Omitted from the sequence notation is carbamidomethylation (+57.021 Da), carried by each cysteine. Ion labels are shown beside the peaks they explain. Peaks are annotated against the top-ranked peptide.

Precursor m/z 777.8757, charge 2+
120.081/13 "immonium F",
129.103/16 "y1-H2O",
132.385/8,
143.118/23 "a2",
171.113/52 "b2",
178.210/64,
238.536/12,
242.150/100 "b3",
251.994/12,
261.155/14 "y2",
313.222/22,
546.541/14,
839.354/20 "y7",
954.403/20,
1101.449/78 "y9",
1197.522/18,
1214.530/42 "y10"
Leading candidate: GLAVIFDSFDNDNK
ID confidence: 90%
PTMs: none
Elemental formula: C69H103N17O24
Precursor mass error: +0.4 ppm
Intensity explained: 68%
Specificity: one end was not made by the enzyme
Residues the ladder does not order: G1-L2, F6-D7, S8-D12, N13-K14

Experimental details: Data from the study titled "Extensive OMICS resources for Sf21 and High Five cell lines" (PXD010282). Species listed for the study: Spodoptera frugiperda and Trichoplusia ni. Sample details: strain: High Five; material: cells; extract: tryptic peptides, high pH reversed-phase prefractionated; method: MaxQuant Andromeda peak list, HCD FTMS. Digestion of the proteins employed trypsin. Fragments with a clear isotope pattern were recalculated as singly charged ions.